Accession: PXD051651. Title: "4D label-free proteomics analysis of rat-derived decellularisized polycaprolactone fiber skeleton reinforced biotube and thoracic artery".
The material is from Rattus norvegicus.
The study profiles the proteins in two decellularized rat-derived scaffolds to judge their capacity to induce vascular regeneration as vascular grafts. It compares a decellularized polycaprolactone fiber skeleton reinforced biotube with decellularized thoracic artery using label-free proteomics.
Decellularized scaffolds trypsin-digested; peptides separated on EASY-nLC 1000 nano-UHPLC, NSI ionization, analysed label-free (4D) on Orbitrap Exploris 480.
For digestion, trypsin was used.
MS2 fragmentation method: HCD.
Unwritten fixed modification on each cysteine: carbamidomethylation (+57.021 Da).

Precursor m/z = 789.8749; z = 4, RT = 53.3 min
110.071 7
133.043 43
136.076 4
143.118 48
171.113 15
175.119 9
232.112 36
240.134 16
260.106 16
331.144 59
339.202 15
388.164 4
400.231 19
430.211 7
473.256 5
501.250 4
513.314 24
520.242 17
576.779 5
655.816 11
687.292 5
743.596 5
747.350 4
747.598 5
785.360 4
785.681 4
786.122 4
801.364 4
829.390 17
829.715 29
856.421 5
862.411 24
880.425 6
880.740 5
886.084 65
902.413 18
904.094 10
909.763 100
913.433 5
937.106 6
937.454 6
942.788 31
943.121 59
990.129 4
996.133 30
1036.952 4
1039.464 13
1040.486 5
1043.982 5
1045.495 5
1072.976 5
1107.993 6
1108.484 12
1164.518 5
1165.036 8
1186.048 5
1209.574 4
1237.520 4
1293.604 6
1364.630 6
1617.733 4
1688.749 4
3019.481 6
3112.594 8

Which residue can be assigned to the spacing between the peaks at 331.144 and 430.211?
A gap of 99.067 fits valine (V), residue mass 99.068.

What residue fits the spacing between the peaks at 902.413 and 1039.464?
The distance between the peaks is 137.051, which fits the residue mass of histidine (H), 137.059.

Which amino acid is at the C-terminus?
Arginine, R.

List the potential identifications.
GICVAAVDQRPINYCETGLHNCDIPQR, 0.99

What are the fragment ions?
110.07,imm H
133.04,imm C(cam)
136.08,imm Y
143.12,a2
171.11,b2
175.12,y1
232.11,int CV-28
260.11,int CV
331.14,b3
339.20,int IPQ
400.23,y3
430.21,b4
473.26,a5
501.25,b5
513.31,y4
520.24,y8^2
576.78,y9^2
655.82,y11^2
747.35,y25^4
747.60,y25^4 13C
785.36,precursor-18^4
829.39,y20^3
862.41,y21^3
886.08,y22^3
902.41,y7
909.76,y23^3
942.79,y24^3
943.12,y24^3 13C
996.13,y25^3
1039.46,y8
1043.98,y17^2
1186.05,y19^2
1209.57,y10
1293.60,y11-17